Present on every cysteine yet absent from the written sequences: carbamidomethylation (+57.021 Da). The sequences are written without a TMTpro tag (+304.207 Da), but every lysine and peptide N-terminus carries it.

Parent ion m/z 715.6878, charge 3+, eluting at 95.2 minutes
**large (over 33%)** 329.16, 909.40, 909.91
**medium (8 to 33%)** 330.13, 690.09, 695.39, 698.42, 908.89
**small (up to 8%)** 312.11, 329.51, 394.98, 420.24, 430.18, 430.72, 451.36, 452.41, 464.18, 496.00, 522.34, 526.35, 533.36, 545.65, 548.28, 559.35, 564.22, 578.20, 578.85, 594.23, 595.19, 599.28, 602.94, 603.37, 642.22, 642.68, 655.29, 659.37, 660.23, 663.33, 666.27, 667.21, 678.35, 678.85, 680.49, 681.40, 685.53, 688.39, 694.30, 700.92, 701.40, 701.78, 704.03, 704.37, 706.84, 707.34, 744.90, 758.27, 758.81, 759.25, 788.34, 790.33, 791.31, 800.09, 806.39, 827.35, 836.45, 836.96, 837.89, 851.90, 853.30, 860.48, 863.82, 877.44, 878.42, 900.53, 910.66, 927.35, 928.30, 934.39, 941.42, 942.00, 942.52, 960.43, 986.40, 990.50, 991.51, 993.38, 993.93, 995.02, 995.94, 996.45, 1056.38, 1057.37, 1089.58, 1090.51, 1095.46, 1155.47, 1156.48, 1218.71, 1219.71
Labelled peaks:
y3 +PGR	329.16
y6 +CWD	790.33
y7 +H	927.35
y8 +E	1056.38
y9++ +V	578.20
b5	877.44
b6 +L	990.50
b7 +V	1089.58
b8 +E	1218.71
b9++ +H	678.35
b10++ +C	758.27
b12++ +WD	909.40
b5 isotope	878.42
b6 isotope	991.51
Best match: DIWSALVEHCWDPGR
Confidence in the match: very high, 99%
Modified residues: only the fixed ones | Molecular formula: C90[13C]7H142N24[15N]2O27S | Intensity explained: 39% | Bonds covered: 7 of 14 | Protein: Mannosylglycerate hydrolase MGH1-like glycoside hydrolase domain-containing protein (KY5_0712, A0A291Q1W1) | Position in protein: 262-276 | Species: Streptomyces formicae | Order not shown by the fragments: D1-A5, W11-D12, P13-R15

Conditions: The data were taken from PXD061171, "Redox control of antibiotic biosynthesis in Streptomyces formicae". The sample was prepared from Streptomyces formicae. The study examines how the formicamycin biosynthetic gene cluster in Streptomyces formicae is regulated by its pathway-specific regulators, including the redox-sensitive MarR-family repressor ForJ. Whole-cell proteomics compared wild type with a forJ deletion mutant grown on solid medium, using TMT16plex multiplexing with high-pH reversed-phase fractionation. Experimental condition: material: whole-cell biomass; medium: SFM agar; time: 5 days growth. The sample was digested using trypsin. Tandem mass spectra were obtained on Orbitrap Eclipse by means of CID fragmentation. MS2 resolution: low (0.5 m/z tolerance).